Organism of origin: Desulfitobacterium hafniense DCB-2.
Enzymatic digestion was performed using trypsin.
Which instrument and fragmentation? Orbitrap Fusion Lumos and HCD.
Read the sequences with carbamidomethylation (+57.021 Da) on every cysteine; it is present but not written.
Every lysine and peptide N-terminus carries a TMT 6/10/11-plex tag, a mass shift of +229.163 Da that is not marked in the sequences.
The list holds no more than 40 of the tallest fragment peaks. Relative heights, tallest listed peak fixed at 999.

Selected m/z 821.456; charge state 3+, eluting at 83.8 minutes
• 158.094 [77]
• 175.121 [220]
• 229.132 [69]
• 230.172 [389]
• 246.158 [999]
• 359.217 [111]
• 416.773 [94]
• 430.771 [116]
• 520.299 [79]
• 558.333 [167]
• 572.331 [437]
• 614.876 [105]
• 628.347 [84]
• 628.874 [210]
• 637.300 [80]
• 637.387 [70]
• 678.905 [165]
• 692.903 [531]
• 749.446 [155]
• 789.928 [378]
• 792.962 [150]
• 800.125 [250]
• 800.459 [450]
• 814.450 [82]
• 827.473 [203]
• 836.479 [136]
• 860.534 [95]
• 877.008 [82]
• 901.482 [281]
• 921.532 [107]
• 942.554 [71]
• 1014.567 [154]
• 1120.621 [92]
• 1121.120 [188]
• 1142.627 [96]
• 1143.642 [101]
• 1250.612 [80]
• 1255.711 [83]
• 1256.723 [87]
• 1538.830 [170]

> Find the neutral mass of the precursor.
2461.346 Da, obtained as 3 × (m/z − 1.00728).

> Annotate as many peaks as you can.
175.121 is y1, 246.158 is y2, 359.217 is b1, 860.534 is b4, 430.771 is b4++, 572.331 is b7++, 628.874 is b8++, 692.903 is b9++, 749.446 is b10++, 792.962 is b11++, 836.479 is b12++, 921.532 is b14++, 158.094 is y1-NH3, 229.132 is y2-NH3, 628.347 is y6-CH4SO, 814.450 is y8-CH4SO, 901.482 is y9-CH4SO, 1014.567 is y10-CH4SO, 1142.627 is y11-CH4SO, 1255.711 is y12-CH4SO, 1538.830 is y15-CH4SO, 827.473 is b12-H2O++, 877.008 is b13-H2O++, 800.125 is prec-CH4SO+++, 230.172 is whole tag, 800.459 is prec-CH4SO+++ M+1, 1256.723 is y12-CH4SO M+1

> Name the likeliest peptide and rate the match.
EGSKPGELQISSVALM[+15.9949]DAR
Est. probability: 99%
Also possible: nothing close